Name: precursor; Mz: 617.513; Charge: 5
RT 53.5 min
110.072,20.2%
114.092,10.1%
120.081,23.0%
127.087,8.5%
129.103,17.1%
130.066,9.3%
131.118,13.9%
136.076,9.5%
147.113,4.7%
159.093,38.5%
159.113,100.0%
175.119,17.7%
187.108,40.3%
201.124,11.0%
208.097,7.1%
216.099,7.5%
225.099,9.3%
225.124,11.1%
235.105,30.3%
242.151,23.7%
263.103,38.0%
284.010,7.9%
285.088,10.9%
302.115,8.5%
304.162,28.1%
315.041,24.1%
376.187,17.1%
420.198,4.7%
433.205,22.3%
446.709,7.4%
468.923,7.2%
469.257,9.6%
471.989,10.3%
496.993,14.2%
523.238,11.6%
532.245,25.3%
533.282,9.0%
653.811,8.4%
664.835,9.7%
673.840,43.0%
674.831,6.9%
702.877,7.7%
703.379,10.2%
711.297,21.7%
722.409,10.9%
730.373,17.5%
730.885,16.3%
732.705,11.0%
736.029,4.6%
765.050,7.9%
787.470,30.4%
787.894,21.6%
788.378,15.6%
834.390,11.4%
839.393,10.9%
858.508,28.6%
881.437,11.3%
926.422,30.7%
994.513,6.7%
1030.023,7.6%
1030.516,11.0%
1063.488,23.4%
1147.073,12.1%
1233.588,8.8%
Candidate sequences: {"SVLQN[Deamidated]TFPHANIWDILGIHSKYDEER": 0.50, "SVLQ[Deamidated]NTFPHANIWDILGIHSKYDEER": 0.30, "SVLQNTFPHANIWDILGIHSKYDEER at M+1": 0.15}
Protein's organism: Homo sapiens
Ion assignments (top candidate): imm H at 110.07, imm F at 120.08, imm Y at 136.08, imm W at 159.09, a2 at 159.11, y1 at 175.12, b2 at 187.11, y3-H2O++ at 208.10, internal HS at 225.10, internal LQ at 242.15, internal WD at 302.12, y2 at 304.16, y6++ at 420.20, y3 at 433.21, y8-H2O++ at 523.24, y8++ at 532.25, internal PHANI at 533.28, y11-H2O++ at 664.84, y11++ at 673.84, y5 at 711.30, y18+++ at 732.71, y19+++ at 765.05, y13++ at 787.89, y6 at 839.39, y7 at 926.42, y17++ at 1030.02, y17++ isotope at 1030.52, y8 at 1063.49, y19++ at 1147.07, y10 at 1233.59

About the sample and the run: The sample derives from Homo sapiens. Enzymatic digestion was performed using trypsin. Fragmentation was carried out by HCD.